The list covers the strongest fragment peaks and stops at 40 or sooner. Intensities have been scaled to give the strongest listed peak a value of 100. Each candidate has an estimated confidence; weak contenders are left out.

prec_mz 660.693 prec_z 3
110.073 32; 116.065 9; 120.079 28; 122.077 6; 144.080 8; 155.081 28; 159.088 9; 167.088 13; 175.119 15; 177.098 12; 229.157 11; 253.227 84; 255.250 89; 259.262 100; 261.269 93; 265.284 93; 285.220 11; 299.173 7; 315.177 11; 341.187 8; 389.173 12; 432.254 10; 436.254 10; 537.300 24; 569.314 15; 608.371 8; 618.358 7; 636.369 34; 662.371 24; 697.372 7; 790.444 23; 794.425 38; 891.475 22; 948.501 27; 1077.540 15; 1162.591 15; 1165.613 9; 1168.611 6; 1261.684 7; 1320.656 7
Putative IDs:
#1 [+304.2071]-MTVPGLEGPPQHGLSR (near certain)
Modified residues: a TMTpro tag on the N-terminus; Explained intensity: 29%; Backbone bonds with an ion: 12 of 15; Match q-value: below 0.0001; Observed mass: 1979.057 Da
Ions assigned:
110.073 32 (imm H); 116.065 9 (n/a); 120.079 28 (n/a); 122.077 6 (n/a); 144.080 8 (n/a); 155.081 28 (n/a); 159.088 9 (n/a); 167.088 13 (n/a); 175.119 15 (y1); 177.098 12 (n/a); 229.157 11 (n/a); 253.227 84 (n/a); 255.250 89 (n/a); 259.262 100 (n/a); 261.269 93 (n/a); 265.284 93 (n/a); 285.220 11 (n/a); 299.173 7 (n/a); 315.177 11 (n/a); 341.187 8 (n/a); 389.173 12 (n/a); 432.254 10 (y4); 436.254 10 (b1); 537.300 24 (b2); 569.314 15 (y5); 608.371 8 (a3); 618.358 7 (b3-H2O); 636.369 34 (b3); 662.371 24 (n/a); 697.372 7 (y6); 790.444 23 (b5); 794.425 38 (y7); 891.475 22 (y8); 948.501 27 (y9); 1077.540 15 (y10); 1162.591 15 (n/a); 1165.613 9 (n/a); 1168.611 6 (n/a); 1261.684 7 (n/a); 1320.656 7 (n/a)

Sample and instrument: The biological material was derived from Cricetulus griseus. Sample details: run type: fraction series; strain: CHO-K1 GS; material: cells; extract: tryptic peptides, high pH reversed-phase fraction; fraction: fraction 3. Enzyme used for proteolysis: trypsin. Spectra from timsTOF Pro.